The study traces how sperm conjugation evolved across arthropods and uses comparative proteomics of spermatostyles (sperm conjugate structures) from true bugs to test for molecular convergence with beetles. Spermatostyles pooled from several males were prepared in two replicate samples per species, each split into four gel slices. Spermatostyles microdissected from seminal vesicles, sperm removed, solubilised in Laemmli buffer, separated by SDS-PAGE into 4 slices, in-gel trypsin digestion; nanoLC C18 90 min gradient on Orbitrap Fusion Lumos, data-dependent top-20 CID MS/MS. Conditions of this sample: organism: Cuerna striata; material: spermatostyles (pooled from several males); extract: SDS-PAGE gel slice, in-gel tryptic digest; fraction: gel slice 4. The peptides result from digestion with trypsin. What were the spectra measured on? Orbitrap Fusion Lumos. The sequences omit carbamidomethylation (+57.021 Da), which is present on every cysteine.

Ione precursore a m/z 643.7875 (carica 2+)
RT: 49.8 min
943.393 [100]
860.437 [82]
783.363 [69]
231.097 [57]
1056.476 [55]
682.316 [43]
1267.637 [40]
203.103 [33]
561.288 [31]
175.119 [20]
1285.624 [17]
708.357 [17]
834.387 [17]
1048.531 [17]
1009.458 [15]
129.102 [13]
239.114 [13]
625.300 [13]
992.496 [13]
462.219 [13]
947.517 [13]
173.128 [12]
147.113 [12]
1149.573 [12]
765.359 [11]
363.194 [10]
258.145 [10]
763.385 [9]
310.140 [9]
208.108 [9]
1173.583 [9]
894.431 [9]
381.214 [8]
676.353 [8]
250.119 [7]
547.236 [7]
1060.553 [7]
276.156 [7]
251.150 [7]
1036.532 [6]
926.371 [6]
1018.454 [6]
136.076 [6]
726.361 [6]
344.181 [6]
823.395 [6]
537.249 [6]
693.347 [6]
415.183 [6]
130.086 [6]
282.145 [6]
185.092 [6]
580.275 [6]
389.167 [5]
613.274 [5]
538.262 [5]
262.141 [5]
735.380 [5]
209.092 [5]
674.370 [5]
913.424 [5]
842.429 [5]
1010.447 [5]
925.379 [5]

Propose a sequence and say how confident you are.
* TEICTGSTFDR (99%)

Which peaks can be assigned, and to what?
y1 at 175.119; a2 at 203.103; b2 at 231.097; b3 at 344.181; y4 at 538.262; y5 at 625.300; y6 at 682.316; y7-18 at 765.359; y7 at 783.363; y8-18 at 925.379; y8-17 at 926.371; y8 at 943.393; y9 at 1056.476
Probably mixed in: QPTVPSTIGEEK (2+, m/z 643.34): y1 at 147.113; y2 at 276.156; y4 at 462.219; y6 at 676.353; y7 at 763.385; y8 at 860.437; y10 at 1060.553